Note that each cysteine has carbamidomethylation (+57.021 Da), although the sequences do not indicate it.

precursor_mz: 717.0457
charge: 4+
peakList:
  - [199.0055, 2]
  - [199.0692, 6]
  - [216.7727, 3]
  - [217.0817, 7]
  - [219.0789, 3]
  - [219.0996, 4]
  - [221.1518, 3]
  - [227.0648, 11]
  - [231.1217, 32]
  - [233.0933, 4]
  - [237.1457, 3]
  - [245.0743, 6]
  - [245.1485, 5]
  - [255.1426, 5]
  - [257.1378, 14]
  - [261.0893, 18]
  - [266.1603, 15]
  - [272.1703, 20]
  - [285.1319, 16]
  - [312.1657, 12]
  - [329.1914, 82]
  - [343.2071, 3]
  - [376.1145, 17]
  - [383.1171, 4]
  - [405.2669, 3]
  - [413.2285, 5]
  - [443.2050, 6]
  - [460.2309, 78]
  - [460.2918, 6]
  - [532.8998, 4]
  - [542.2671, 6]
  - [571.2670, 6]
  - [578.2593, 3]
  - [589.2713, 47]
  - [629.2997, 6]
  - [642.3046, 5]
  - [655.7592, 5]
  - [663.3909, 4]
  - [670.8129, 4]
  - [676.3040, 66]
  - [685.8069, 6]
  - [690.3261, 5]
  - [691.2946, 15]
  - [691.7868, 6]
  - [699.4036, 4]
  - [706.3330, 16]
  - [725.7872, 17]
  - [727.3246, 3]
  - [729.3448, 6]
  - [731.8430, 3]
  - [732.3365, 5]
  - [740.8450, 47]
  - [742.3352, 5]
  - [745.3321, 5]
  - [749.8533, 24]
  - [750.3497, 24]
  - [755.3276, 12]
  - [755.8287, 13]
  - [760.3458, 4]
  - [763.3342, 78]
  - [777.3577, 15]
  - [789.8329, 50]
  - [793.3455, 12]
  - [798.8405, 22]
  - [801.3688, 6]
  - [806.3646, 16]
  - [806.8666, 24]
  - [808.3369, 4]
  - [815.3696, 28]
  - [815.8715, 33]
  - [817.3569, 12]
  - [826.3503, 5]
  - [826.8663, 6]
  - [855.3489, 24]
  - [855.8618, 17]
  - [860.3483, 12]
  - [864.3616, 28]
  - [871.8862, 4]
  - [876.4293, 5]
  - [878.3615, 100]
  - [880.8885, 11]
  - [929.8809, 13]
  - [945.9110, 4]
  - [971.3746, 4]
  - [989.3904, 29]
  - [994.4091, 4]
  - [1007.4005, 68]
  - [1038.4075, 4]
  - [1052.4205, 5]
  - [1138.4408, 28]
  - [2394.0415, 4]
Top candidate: KHFESTGRAS(+79.97)AEGASMMEDSSEMGPR [70%]; else KHFEST(+79.97)GRASAEGASMMEDSSEMGPR [20%]; else KHFES(+79.97)TGRASAEGASMMEDSSEMGPR [5%]
Neutral mass: 2864.154 Da
Ion assignments under the best match: 878.3615 (y(8)), 329.1914 (y(3)), 460.2309 (y(4)), 763.3342 (y(7)), 1007.4005 (y(9)), 676.3040 (y(6)), 789.8329 (b(15)-H2O^2), 589.2713 (y(5)), 815.8715 (b(16)-H3PO4^2 13C), 989.3904 (y(9)-H2O), 1138.4408 (y(10)), 815.3696 (b(16)-H3PO4^2), 864.3616 (b(16)^2), 750.3497 (b(15)-H3PO4^2 13C), 855.3489 (b(16)-H2O^2), 749.8533 (b(15)-H3PO4^2), 798.8405 (b(15)^2), 272.1703 (y(2)), 261.0893 (internal ME), 855.8618 (b(16)-H2O^2 13C), 376.1145 (internal MED), 285.1319 (internal HF), 706.3330 (b(14)-H3PO4^2), 691.2946 (b(12)^2), 266.1603 (b(2)), 257.1378 (internal HF-CO), 755.8287 (b(14)^2 13C), 929.8809 (b(17)^2), 755.3276 (b(14)^2), 860.3483 (y(8)-H2O), 312.1657 (y(3)-NH3), 227.0648 (internal ED-H2O), 880.8885 (b(17)-H3PO4^2), 217.0817 (internal ES), 629.2997 (b(5)), 571.2670 (y(5)-H2O), 542.2671 (b(4)), 245.0743 (internal ED), 199.0692 (internal ES-H2O), 443.2050 (y(4)-NH3), 691.7868 (b(12)^2 13C), 642.3046 (b(12)-H3PO4^2), 413.2285 (b(3)), 255.1426 (y(2)-NH3), 745.3321 (y(7)-H2O), 994.4091 (b(18)^2), 233.0933 (internal ME-CO), 670.8129 (b(13)-H3PO4^2), 532.8998 (b(15)^3), 219.0789 (internal SM)

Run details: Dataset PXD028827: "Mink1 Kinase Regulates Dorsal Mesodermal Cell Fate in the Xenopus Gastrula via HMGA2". The sample was prepared from Xenopus tropicalis. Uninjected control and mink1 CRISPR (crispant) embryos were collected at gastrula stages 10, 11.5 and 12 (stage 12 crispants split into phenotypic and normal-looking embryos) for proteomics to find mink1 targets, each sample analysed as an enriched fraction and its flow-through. Sample details: material: whole embryo lysate, soluble fraction; genotype: mink1 crispant; treatment: Cas9 with mink1 sgRNA injection; time: stage 12. Mass spectrometer: LTQ Orbitrap Elite.